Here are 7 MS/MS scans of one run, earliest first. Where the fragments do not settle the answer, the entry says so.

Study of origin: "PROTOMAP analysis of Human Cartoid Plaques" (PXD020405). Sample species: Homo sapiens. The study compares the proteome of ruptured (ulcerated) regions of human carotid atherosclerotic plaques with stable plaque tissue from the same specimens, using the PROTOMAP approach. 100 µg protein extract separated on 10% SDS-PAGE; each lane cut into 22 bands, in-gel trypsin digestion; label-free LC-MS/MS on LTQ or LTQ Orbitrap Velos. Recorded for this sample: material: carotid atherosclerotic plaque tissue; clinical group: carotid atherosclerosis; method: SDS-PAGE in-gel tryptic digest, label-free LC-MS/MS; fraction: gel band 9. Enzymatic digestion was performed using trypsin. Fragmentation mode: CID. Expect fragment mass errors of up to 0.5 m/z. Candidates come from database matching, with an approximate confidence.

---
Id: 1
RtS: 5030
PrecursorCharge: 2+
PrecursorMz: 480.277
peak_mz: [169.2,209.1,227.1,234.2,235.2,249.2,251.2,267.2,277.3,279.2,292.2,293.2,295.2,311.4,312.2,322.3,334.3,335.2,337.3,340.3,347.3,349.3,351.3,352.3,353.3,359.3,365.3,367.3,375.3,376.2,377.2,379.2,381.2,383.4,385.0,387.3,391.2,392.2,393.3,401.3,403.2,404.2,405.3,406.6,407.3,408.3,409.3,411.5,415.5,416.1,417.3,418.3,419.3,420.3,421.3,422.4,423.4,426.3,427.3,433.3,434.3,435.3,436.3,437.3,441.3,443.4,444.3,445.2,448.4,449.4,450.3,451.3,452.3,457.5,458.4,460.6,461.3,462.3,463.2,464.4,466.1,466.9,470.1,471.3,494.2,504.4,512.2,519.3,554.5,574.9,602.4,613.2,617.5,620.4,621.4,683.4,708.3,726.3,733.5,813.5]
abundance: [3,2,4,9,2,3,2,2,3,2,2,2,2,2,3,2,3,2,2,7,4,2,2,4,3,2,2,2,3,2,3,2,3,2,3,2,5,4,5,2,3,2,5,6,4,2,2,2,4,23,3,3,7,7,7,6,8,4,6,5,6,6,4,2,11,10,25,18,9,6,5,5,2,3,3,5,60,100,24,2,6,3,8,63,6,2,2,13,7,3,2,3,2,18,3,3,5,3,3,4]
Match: [Formyl]-TPLTATLSK, probability 90%
Fragment matches:
209.1: b2-H2O
227.1: b2
234.2: y2
312.2: a3
322.3: b3-H2O
340.3: b3
347.3: y3
416.1: y8(2+)
441.3: b4
448.4: y4
471.3: prec-H2O(2+)
519.3: y5
602.4: y6-H2O
620.4: y6
621.4: y6 13C
726.3: b7
733.5: y7

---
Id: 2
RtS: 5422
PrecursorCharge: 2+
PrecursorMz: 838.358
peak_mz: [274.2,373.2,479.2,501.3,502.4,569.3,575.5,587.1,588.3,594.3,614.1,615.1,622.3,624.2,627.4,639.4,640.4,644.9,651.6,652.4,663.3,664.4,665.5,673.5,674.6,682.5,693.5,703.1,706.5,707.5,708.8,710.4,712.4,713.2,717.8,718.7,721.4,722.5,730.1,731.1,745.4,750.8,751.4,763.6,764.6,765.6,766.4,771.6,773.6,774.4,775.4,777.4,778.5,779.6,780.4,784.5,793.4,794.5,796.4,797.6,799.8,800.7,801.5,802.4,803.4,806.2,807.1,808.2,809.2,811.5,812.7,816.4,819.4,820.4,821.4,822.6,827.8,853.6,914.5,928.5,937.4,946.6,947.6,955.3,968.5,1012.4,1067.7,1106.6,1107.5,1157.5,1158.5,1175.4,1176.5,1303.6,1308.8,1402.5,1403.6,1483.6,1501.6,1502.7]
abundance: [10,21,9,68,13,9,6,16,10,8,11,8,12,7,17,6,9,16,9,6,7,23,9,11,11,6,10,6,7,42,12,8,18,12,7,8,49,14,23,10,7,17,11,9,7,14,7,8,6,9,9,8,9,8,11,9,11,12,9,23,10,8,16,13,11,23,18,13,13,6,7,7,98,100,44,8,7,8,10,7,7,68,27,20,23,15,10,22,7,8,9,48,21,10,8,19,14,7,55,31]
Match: [Formyl]-FSC[Carbamidomethyl]M[Oxidation]C[Carbamidomethyl]PQGYQVVR, probability 90%
Fragment matches:
274.2: y2
373.2: y3
501.3: y4
502.4: y4 13C
627.4: y10(2+)
664.4: y5
665.5: y5 13C
707.5: y11(2+)
721.4: y6
722.5: y6 13C
928.5: y8-H2O
937.4: b7-H2O
946.6: y8
947.6: y8 13C
955.3: b7
1012.4: b8
1106.6: y9
1107.5: y9 13C
1157.5: b9-H2O
1175.4: b9
1176.5: b9 13C
1303.6: b10
1402.5: b11
1403.6: b11 13C
1501.6: b12
1502.7: b12 13C

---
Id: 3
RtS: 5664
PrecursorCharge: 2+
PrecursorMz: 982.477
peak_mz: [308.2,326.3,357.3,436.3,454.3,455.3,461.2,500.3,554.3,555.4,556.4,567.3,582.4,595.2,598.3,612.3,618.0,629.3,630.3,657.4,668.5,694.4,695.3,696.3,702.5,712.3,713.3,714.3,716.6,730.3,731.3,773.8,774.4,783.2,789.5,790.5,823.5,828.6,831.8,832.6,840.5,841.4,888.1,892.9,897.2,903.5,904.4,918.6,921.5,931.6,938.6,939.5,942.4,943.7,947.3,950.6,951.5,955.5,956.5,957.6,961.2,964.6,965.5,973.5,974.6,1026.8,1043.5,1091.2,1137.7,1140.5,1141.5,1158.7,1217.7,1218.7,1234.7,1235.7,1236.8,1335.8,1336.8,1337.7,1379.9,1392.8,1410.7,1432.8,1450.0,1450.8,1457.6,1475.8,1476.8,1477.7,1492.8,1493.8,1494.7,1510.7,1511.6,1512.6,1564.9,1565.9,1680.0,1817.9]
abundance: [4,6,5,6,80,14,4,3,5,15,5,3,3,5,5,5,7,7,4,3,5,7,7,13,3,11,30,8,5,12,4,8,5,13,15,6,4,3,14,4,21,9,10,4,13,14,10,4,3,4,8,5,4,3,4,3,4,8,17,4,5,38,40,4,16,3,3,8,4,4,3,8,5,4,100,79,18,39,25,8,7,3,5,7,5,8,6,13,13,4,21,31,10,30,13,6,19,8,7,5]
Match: GNIDNN[Deamidated]TPYANSFTPPIK, probability 60%; GNIDN[Deamidated]NTPYANSFTPPIK, probability 40%
Fragment matches (first sequence):
357.3: y3
436.3: y4-H2O
454.3: y4
455.3: y4 13C
555.4: y5
556.4: y5 13C
612.3: b6-NH3
618.0: y11(2+)
629.3: b6
630.3: b6 13C
668.5: y12(2+)
702.5: y6
712.3: b7-H2O
713.3: b7-NH3
714.3: b7-NH3 13C
730.3: b7
731.3: b7 13C
783.2: y14(2+)
789.5: y7
790.5: y7 13C
840.5: y15(2+)
888.1: y16-H2O(2+)
897.2: y16(2+)
903.5: y8
904.4: y8 13C
956.5: y9-H2O
974.6: y9
1043.5: b10-H2O
1137.7: y10
1217.7: y11-NH3
1218.7: y11-NH3 13C
1234.7: y11
1235.7: y11 13C
1335.8: y12
1336.8: y12 13C
1432.8: y13-H2O
1450.8: y13
1492.8: b14-H2O
1510.7: b14
1511.6: b14 13C
1564.9: y14
1565.9: y14 13C
1817.9: b17

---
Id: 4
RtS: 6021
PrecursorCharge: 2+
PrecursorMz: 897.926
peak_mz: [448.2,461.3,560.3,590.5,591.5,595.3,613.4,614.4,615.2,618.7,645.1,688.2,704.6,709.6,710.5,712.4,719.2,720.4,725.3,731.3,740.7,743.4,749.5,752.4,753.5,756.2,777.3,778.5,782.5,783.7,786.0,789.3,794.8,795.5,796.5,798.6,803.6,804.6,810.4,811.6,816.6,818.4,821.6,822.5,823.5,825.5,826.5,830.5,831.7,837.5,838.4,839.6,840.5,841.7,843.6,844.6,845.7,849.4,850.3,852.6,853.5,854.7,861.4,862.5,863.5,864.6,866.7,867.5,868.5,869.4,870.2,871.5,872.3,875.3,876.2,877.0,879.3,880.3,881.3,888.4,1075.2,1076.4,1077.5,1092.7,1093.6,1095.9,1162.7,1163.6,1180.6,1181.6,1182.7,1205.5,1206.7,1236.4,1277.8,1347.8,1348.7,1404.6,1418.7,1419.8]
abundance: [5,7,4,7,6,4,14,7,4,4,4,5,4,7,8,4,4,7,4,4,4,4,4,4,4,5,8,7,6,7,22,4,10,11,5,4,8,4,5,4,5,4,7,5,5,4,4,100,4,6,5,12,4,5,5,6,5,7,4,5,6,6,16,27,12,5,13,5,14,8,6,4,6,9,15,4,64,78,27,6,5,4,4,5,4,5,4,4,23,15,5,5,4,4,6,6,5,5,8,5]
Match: AFLEVNEEGSEAAASTAV, probability 60%
Fragment matches:
448.2: y5
461.3: b4
560.3: b5
590.5: y7
803.6: b7
804.6: b7 13C
1205.5: b11
1206.7: b11 13C
1347.8: b13
1348.7: b13 13C
1418.7: b14
1419.8: b14 13C

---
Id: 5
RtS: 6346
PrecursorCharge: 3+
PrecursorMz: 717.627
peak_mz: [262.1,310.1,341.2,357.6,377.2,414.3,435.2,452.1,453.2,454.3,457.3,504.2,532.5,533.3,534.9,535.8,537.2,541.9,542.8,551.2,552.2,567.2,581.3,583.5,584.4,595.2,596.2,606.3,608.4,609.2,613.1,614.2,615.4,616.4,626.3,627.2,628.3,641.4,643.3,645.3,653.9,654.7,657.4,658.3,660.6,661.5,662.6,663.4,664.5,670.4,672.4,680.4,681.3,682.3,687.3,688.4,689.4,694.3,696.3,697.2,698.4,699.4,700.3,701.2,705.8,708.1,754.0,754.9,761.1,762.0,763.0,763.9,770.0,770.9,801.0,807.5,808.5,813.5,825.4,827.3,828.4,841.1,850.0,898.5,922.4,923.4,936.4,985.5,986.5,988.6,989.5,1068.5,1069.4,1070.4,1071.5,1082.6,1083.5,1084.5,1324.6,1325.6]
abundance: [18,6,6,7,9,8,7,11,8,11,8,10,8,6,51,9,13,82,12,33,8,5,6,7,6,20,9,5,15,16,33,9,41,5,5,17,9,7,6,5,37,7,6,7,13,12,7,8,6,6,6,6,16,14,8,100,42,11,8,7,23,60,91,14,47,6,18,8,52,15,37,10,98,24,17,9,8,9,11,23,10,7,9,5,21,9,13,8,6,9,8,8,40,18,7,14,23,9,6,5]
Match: EC[Carbamidomethyl]YC[Carbamidomethyl]PPDFPSALYC[Propionamide]DSR, probability 90%
Fragment matches:
262.1: y2
357.6: y5(2+)
377.2: y3
414.3: y6(2+)
435.2: b3-H2O
541.9: y9(2+)
551.2: y4
552.2: y4 13C
595.2: b4-H2O
596.2: b4-H2O 13C
606.3: y10-H2O(2+)
613.1: b4
614.2: b4 13C
615.4: y10(2+)
627.2: b10(2+)
653.9: b11-H2O(2+)
696.3: y5-H2O
770.0: y13(2+)
801.0: b13(2+)
827.3: y6
828.4: y6 13C
850.0: y14(2+)
898.5: y7
922.4: b7 or y15-H2O(2+)
936.4: b15-H2O(2+)
985.5: y8
986.5: y8 13C
1069.4: b8
1070.4: b8 13C
1082.6: y9
1324.6: b11
1325.6: b11 13C

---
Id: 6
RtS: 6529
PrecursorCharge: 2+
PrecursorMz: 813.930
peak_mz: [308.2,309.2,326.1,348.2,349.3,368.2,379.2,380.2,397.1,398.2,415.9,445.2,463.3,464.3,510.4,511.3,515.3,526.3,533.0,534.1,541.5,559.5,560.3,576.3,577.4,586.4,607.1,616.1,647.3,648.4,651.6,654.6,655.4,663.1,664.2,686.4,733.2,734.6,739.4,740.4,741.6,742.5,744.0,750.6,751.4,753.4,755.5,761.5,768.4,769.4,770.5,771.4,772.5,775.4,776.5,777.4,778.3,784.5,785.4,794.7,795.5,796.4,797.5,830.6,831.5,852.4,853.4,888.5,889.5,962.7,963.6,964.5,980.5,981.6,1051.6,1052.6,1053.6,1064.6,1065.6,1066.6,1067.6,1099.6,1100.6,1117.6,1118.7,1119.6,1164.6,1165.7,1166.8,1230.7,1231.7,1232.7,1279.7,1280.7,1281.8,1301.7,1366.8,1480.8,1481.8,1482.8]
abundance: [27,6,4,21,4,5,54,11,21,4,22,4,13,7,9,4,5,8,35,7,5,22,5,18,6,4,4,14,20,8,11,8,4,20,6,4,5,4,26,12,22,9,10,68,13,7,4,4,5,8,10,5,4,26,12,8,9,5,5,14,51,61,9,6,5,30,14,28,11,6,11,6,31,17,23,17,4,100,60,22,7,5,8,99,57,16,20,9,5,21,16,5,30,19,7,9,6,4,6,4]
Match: [Formyl]-VPTAIHQLYLDSNK, probability 90%
Fragment matches:
308.2: b3-H2O
326.1: b3
348.2: y3
379.2: b4-H2O
380.2: b4-H2O 13C
397.1: b4
398.2: b4 13C
445.2: y4-H2O
463.3: y4
510.4: b5
559.5: y9(2+)
576.3: y5
577.4: y5 13C
616.1: y10(2+)
647.3: b6
648.4: b6 13C
651.6: y11(2+)
739.4: y6
740.4: y6 13C
750.6: y13(2+)
775.4: b7
776.5: b7 13C
852.4: y7
853.4: y7 13C
888.5: b8
889.5: b8 13C
980.5: y8
981.6: y8 13C
1051.6: b9
1052.6: b9 13C
1099.6: y9-H2O
1100.6: y9-NH3
1117.6: y9
1118.7: y9 13C
1164.6: b10
1165.7: b10 13C
1230.7: y10
1231.7: y10 13C
1279.7: b11
1280.7: b11 13C
1301.7: y11
1366.8: b12
1480.8: b13
1481.8: y13-H2O

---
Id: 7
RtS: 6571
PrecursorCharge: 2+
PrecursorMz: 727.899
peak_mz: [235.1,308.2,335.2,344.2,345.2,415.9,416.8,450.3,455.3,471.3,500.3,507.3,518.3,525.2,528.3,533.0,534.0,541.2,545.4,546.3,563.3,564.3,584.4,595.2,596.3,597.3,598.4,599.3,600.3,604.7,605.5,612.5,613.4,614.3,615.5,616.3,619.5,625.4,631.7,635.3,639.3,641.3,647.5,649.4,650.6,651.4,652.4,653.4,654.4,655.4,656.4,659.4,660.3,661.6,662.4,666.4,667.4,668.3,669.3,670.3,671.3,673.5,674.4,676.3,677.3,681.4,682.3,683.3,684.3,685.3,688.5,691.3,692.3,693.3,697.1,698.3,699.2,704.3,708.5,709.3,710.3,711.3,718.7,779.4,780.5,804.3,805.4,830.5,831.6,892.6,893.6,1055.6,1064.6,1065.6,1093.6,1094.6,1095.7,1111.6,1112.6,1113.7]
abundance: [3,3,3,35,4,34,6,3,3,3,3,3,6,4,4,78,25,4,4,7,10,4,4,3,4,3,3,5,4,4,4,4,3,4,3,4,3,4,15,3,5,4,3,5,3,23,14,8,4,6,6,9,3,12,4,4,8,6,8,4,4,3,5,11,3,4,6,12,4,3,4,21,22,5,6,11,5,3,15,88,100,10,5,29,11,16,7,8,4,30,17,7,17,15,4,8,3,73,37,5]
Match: LDGNYLKPPIPLD, probability 99%
Termini: one end was not made by the enzyme
Fragment matches:
344.2: y3
546.3: b5-NH3
563.3: b5
564.3: b5 13C
651.4: y6
659.4: b6-NH3
660.3: b6-NH3 13C
661.6: b12(2+)
676.3: b6
677.3: b6 13C
779.4: y7
780.5: y7 13C
804.3: b7
805.4: b7 13C
892.6: y8
893.6: y8 13C
1055.6: y9
1093.6: b10-H2O
1094.6: b10-NH3
1095.7: b10-NH3 13C
1111.6: b10
1112.6: b10 13C